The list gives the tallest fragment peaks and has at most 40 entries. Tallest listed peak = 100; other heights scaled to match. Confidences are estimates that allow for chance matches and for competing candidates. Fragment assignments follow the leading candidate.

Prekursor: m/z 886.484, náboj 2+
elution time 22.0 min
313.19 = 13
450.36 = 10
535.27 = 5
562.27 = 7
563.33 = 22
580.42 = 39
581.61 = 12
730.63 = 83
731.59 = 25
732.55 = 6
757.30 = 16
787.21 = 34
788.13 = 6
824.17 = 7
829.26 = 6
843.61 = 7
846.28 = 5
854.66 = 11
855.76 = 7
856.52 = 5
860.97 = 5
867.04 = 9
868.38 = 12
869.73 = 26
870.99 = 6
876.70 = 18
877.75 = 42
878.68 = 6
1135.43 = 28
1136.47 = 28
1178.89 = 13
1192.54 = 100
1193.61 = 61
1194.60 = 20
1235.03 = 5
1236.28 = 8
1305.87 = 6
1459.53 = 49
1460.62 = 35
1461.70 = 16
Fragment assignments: y11 1192.54 | y12 +I 1305.87 | y14 +PG 1459.53 | y14^2+ 730.63 | y15^2+ +L 787.21 | b3 +QAL 313.19 | b6 +PGI 580.42 | b5-NH3 450.36 | b6-H2O 562.27 | b6-NH3 563.33 | parent-H2O^2+ 877.75 | b6 M+1 581.61 | y11 M+1 1193.61 | y14 M+1 1460.62
Proposed peptide: QALPGIPANSTLTFDVK, 90%
Chemical formula: C80H130N20O25; Share of listed intensity explained: 62%; Cleavages seen: 4 of 16; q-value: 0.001; Order taken from the database: Q1-A2, P4-G5, P7-K17

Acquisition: Digested with trypsin. The instrument in this experiment was LTQ Orbitrap. The fragment scans are low resolution (about ±0.5 m/z).